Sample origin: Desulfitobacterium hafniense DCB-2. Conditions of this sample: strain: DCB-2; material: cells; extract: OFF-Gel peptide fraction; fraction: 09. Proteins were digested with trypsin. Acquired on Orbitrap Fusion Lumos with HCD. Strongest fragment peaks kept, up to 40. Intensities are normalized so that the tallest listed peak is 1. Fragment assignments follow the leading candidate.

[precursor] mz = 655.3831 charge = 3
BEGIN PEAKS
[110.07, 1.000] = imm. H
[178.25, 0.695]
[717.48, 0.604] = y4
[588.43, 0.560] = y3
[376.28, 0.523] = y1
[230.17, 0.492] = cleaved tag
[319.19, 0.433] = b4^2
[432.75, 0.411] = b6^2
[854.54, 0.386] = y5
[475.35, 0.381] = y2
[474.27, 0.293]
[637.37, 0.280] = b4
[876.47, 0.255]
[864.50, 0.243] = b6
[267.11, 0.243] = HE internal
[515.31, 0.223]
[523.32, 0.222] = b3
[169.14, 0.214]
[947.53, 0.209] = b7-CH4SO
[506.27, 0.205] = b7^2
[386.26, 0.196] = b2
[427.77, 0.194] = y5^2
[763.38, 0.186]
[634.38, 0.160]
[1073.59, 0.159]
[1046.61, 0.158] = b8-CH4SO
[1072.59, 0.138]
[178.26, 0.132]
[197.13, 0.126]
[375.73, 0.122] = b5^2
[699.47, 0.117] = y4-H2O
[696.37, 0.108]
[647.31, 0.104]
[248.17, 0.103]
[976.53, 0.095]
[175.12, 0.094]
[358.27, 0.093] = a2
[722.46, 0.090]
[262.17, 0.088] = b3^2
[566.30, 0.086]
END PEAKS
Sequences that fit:
  [TMT6plex]-GVHNLNM[Oxidation]VHELVK[TMT6plex]	99%
Chemical formula: C81[13C]8H148N22[15N]2O23S; Cleavages seen: 11 of 12; Source protein: 4Fe-4S ferredoxin iron-sulfur binding domain protein (Dhaf_1983, B8FRA8); Organism: Desulfitobacterium hafniense; Specificity: one end was not made by the enzyme